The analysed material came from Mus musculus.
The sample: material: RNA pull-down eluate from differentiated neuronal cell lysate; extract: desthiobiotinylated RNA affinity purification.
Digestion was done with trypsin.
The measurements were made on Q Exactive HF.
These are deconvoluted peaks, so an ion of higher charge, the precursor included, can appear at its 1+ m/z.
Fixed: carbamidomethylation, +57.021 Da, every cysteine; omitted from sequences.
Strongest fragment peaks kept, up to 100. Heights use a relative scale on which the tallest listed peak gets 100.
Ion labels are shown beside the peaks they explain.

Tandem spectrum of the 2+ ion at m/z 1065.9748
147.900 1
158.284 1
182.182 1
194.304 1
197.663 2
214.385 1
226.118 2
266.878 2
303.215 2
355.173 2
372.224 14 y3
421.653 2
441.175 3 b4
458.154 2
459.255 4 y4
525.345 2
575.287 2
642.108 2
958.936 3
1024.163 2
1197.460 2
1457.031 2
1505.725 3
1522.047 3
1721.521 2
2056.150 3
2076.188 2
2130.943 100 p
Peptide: SESHGESSSELGEQDLSPQK [toss-up, 60%]
Observed mass: 2129.935 Da